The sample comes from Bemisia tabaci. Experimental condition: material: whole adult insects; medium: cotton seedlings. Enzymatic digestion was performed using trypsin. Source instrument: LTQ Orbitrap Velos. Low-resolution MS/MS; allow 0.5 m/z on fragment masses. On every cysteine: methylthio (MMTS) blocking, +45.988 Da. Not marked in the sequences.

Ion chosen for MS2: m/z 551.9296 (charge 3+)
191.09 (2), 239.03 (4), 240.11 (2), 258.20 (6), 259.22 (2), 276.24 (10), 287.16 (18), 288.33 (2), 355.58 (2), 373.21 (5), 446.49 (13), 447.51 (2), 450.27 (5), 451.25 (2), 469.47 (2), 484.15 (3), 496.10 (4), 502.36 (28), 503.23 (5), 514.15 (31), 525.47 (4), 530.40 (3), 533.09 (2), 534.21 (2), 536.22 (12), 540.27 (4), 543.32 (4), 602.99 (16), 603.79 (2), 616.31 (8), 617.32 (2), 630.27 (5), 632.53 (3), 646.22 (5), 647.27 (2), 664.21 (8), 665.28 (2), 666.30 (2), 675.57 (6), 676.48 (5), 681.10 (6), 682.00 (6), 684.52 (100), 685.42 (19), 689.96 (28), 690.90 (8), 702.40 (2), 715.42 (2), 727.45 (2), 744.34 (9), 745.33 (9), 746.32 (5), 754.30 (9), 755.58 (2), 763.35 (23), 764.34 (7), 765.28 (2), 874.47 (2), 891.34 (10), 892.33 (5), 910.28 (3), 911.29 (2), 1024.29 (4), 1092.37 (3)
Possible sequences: {"CHYTLVFNKPEEK": "high, 99%"}
Chemical formula: C74H112N18O21S2; Theoretical neutral mass: 1652.7691 Da; Precursor mass error: -1.3 ppm; Intensity explained: 64%; Bond coverage: 9 of 12; Protein match: Ubiquitin-like domain-containing protein (BEMITA_LOCUS9378, A0A9P0F5L3); Location: 144-156; Protein's organism: Bemisia tabaci; Order not fixed by the main ion series: C1-H2, T4-L5, P10-E11
Assigned peaks: 258.20 -> y2-H2O | 276.24 -> y2 | 287.16 -> b2 | 446.49 -> y7++ | 450.27 -> b3 | 451.25 -> b3 13C | 496.10 -> y8++ | 502.36 -> y4 | 503.23 -> y4 13C | 602.99 -> y10++ | 630.27 -> y5 | 646.22 -> b5-H2O | 647.27 -> b5-H2O 13C | 664.21 -> b5 | 665.28 -> b5 13C | 684.52 -> y11++ | 689.96 -> b11++ | 744.34 -> y6 | 745.33 -> b6-H2O or b12-H2O++ | 754.30 -> b12++ | 763.35 -> b6 | 764.34 -> b6 13C | 891.34 -> y7 | 892.33 -> y7 13C